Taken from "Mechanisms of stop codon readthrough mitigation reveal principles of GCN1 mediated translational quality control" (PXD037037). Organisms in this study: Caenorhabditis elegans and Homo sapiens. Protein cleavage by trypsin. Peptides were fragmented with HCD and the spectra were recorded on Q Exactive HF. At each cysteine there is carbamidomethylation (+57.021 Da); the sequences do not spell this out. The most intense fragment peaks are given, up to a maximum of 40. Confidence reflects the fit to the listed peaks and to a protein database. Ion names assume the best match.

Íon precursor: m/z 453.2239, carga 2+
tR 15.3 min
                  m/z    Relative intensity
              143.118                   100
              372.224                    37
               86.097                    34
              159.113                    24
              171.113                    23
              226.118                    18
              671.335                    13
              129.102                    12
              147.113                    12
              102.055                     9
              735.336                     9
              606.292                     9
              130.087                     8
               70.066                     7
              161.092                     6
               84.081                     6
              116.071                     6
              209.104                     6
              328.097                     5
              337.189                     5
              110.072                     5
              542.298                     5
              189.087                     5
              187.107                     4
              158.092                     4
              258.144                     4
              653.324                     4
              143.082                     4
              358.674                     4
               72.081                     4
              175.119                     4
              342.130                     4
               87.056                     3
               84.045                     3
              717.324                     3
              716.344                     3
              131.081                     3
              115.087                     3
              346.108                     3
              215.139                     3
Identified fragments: 70.066 (imm P), 84.045 (imm E-H2O), 84.081 (imm K-NH3), 86.097 (imm L/I), 102.055 (imm E), 129.102 (y1-H2O+), 130.087 (y1-NH3+), 143.118 (a2+), 147.113 (y1+), 171.113 (b2+), 226.118 (int(PQ)), 258.144 (y2-NH3+), 372.224 (y3+), 542.298 (y5-CH4SO+), 606.292 (y5+), 671.335 (y6-CH4SO+), 717.324 (y6-H2O+), 735.336 (y6+)
Possible identities: {"GLESM[+15.9949]PQK": 0.99}
Molecular formula: C37H64N10O14S | Explained intensity: 74% | Cleavages seen: 4 of 7 | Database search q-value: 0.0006 | From protein: NADH dehydrogenase [ubiquinone] 1 beta subcomplex subunit 6 (ndub-6, Q23597) | Residues: 153-160 | Protein's organism: Caenorhabditis elegans | Measured neutral mass: 904.433 Da | Residues the ladder does not order: G1-L2, S4-M5, P6-Q7